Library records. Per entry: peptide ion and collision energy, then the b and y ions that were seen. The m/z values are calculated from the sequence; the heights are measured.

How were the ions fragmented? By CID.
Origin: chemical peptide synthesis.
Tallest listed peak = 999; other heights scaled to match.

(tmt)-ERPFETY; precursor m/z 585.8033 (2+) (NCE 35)
182.081 100 y1
283.129 170 y2
359.213 170 b1
380.221 110 b4++
406.701 10 y6++
412.171 10 y3
444.742 999 b5++
495.266 619 b6++
515.314 220 b2
559.240 60 y4
656.293 150 y5
759.435 40 b4
812.394 150 y6
888.478 110 b5
989.525 40 b6

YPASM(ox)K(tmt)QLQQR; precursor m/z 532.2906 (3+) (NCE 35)
175.119 77 y1
261.123 154 b2
303.178 51 y2
332.160 77 b3
419.193 26 b4
431.236 179 y3
462.247 103 b6++
515.322 589 y6++
526.276 256 b7++
544.320 154 y4
566.228 51 b5
582.818 128 b8++
588.840 128 y7++
632.356 538 y8++
646.847 77 b9++
667.874 999 y9++
672.379 154 y5
710.876 128 b10++
716.401 359 y10++

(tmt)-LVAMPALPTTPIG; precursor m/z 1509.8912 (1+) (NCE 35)
442.323 70 b2
513.360 250 b3
585.324 50 y6
644.400 519 b4
698.408 20 y7
741.453 40 b5
812.490 410 b6
866.498 120 y9
925.574 999 b7
997.539 40 y10
1068.576 10 y11
1123.675 70 b9
1224.722 270 b10
1434.859 100 b12

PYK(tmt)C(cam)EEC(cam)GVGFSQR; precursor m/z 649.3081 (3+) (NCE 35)
309.694 20 b3++
389.710 10 b4++
390.210 40 y3
454.231 50 b5++
455.714 10 y8++
518.752 50 b6++
537.278 30 y4
584.756 40 y10++
594.299 150 y5
598.768 70 b7++
618.381 180 b3
627.278 999 b8++
664.772 10 y11++
676.812 50 b9++
693.368 30 y6
705.323 10 b10++
750.389 60 y7
778.412 40 b4
778.857 20 b11++
822.373 10 b12++
843.401 80 y12++
886.403 30 b13++
907.455 20 b5
910.420 70 y8
924.932 10 y13++
1036.497 20 b6
1039.463 30 y9

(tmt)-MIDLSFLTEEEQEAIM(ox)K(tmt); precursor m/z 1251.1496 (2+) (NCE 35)
376.276 77 y1
474.295 154 b2
523.311 154 y2
589.322 999 b3
636.395 77 y3
702.406 307 b4
707.432 154 y4
789.438 384 b5
836.475 77 y5
900.450 154 y13++
936.506 384 b6
964.534 154 y6
1049.590 615 b7
1093.576 230 y7
1150.638 384 b8
1222.619 307 y8
1279.681 230 b9
1351.661 230 y9
1408.723 230 b10
1452.709 384 y10
1537.766 230 b11
1565.793 230 y11
1665.824 77 b12
1712.861 154 y12
1794.867 154 b13
1799.893 154 y13
1865.904 154 b14
1912.978 384 y14
1978.988 230 b15

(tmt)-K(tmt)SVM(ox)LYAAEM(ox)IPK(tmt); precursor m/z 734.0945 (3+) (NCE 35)
376.276 75 y1
387.268 19 b3++
460.786 19 b4++
473.328 999 y2
517.328 94 b5++
586.413 132 y3
587.428 38 b1
598.859 226 b6++
634.378 377 b7++
669.896 302 b8++
714.377 19 y10++
807.935 659 b10++
862.491 94 y5
864.477 811 b11++
933.528 94 y6
1004.565 57 y7
1167.628 19 y8
1196.711 19 b6
1267.748 19 b7

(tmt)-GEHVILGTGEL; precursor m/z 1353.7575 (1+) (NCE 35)
416.234 110 b2
553.293 509 b3
652.362 899 b4
702.403 10 y7
765.446 999 b5
878.530 989 b6
935.551 340 b7
938.531 110 y9
1036.599 220 b8
1067.573 10 y10
1093.620 160 b9
1222.663 829 b10

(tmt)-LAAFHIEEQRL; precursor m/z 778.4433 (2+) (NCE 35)
288.203 32 y2
337.677 11 y5++
343.254 500 b1
385.232 128 b5++
394.219 21 y6++
414.291 627 b2
416.262 733 y3
441.774 117 b6++
462.749 32 y7++
485.328 829 b3
506.295 181 b7++
536.283 53 y8++
545.304 446 y4
570.816 202 b8++
571.801 128 y9++
607.320 117 y10++
632.397 999 b4
634.845 404 b9++
674.347 478 y5
712.896 701 b10++
787.431 255 y6
882.540 383 b6
924.490 808 y7
1011.582 776 b7
1071.558 638 y8
1140.625 882 b8
1142.595 584 y9
1213.632 924 y10
1268.684 96 b9

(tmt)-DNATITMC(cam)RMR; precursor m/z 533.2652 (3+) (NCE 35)
175.119 246 y1
231.634 82 y3++
306.159 197 y2
311.649 49 y4++
345.197 229 b1
377.169 164 y5++
427.693 213 y6++
459.240 311 b2
462.261 98 y3
484.235 131 y7++
570.278 164 y9++
622.291 147 y4
627.299 999 y10++
631.325 982 b4
646.818 999 b9++
712.338 835 b10++
744.409 410 b5
753.332 98 y5
845.457 180 b6
854.379 115 y6
976.497 49 b7

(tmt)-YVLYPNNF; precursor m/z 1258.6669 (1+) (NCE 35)
393.234 190 b1
394.172 70 y3
491.225 90 y4
492.302 480 b2
605.386 699 b3
654.288 40 y5
767.372 20 y6
768.449 999 b4
865.502 10 b5
866.441 40 y7
979.545 50 b6
1093.588 60 b7

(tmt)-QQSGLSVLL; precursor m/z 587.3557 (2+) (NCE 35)
245.186 375 y2
431.286 125 y4
486.287 62 b2
544.370 250 y5
573.319 375 b3
743.425 250 b5
830.457 125 b6
929.525 999 b7

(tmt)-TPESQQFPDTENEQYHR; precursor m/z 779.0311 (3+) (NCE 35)
302.154 11 y4++
312.178 99 y2
331.218 132 b1
423.696 88 y6++
428.271 11 b2
475.241 132 y3
488.218 11 y7++
538.741 461 y8++
557.313 549 b3
596.255 22 y9++
603.300 154 y4
644.345 999 b4
718.315 494 y11++
732.342 99 y5
772.404 110 b5
846.385 198 y6
889.890 88 y14++
900.462 714 b6
975.428 110 y7
1002.938 176 y16++
1047.531 878 b7
1076.476 121 y8
1080.987 241 b16++
1144.584 11 b8
1191.503 88 y9
1259.611 143 b9
1288.555 944 y10
1360.658 22 b10
1435.624 99 y11
1489.701 22 b11

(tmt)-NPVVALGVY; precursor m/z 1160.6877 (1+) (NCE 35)
344.213 60 b1
441.266 50 b2
540.334 250 b3
639.403 490 b4
710.440 639 b5
817.482 40 y8
823.524 699 b6
880.545 719 b7
979.614 999 b8